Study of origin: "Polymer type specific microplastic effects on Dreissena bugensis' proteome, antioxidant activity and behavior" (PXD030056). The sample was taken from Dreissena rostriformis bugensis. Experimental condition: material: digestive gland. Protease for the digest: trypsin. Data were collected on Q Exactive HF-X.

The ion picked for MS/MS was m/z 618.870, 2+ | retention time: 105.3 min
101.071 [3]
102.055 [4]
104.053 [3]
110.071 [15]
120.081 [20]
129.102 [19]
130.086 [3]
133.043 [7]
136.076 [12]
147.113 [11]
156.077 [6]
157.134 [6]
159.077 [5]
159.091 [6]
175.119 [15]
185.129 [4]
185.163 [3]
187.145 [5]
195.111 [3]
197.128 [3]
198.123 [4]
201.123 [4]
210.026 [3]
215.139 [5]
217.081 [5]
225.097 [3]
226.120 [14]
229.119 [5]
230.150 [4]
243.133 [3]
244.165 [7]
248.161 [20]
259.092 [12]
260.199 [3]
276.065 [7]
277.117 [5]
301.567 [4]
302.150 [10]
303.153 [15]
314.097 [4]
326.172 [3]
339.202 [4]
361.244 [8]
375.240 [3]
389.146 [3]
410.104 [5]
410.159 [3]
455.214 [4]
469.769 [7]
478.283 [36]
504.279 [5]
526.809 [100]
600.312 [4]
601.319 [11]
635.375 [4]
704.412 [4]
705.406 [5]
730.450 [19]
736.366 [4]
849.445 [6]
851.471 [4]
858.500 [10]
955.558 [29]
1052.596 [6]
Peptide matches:
1. LAPPQILELSR (secure)
Modified residues: none; Chemical formula: C56H97N15O16; Monoisotopic mass: 1235.7238 Da; Explained intensity: 48%; Protein match: Nudix hydrolase domain-containing protein (DPMN_175638, A0A9D4IIY5); Residues: 252-262; Stretches of unproven order: L1-A2, L9-S10
Fragment assignments:
ion	m/z
Q immonium	101.071
E immonium	102.055
a2	157.134
y1	175.119
b2	185.129
internal PP	195.111
internal PQ-CO	198.123
internal LS	201.123
internal LE-CO	215.139
internal PQ	226.120
internal LE	243.133
internal PQI	339.202
y3	375.240
y8-NH3++	469.769
y8++	478.283
y4	504.279
y9++	526.809
y6	730.450
y7	858.500
y8	955.558